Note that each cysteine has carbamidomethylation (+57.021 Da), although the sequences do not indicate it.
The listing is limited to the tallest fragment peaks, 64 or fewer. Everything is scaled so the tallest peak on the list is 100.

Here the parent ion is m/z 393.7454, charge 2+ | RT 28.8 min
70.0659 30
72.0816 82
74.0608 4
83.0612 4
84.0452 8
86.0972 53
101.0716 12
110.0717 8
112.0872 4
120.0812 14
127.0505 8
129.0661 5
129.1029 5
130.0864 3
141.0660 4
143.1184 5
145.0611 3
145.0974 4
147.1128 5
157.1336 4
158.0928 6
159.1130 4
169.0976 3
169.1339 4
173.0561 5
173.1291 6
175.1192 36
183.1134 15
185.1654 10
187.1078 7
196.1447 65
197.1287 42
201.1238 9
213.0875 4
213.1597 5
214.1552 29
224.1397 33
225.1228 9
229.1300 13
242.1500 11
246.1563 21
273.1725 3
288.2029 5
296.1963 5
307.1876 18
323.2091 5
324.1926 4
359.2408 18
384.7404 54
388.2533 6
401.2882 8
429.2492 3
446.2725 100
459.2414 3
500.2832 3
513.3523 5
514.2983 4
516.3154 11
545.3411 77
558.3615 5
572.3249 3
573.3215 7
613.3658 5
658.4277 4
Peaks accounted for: 175.1192 [y(1)]; 246.1563 [y(2)]; 359.2408 [y(3)]; 446.2725 [y(4)]; 545.3411 [y(5)]; 273.1725 [y(5)^2]; 658.4277 [y(6)]; 242.1500 [b(2)]; 158.0928 [y(1)-NH3]; 229.1300 [y(2)-NH3]; 429.2492 [y(4)-NH3]; 224.1397 [b(2)-H2O]; 225.1228 [b(2)-NH3]; 323.2091 [b(3)-H2O]; 324.1926 [b(3)-NH3]; 101.0716 [a(1)]; 214.1552 [a(2)]; 384.7404 [precursor-H2O^2]; 159.1130 [int(VS-CO)]; 169.0976 [int(VS-H2O)]; 173.1291 [int(SI-CO)]; 183.1134 [int(SI-H2O)]; 185.1654 [int(LV-CO)]; 187.1078 [int(VS)]; 201.1238 [int(SI)]; 213.1597 [int(LV)]; 72.0816 [V immonium]; 84.0452 [Q-NH3 immonium]; 86.0972 [L/I immonium]; 112.0872 [R-NH3 immonium]
Call: QLVSIAR [very strong]
Modified residues: none; Formula: C34H63N11O10; Precursor error: +0.4 ppm; Share of listed intensity explained: 67%; Cleavages seen: 6 of 6; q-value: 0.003; Observed mass: 785.476 Da

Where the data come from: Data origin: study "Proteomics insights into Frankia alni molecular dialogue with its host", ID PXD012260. The sample was taken from Frankia alni ACN14a. Experimental condition: strain: ACN14a. The peptides come from proteins digested with trypsin. The peptides were measured on Q Exactive.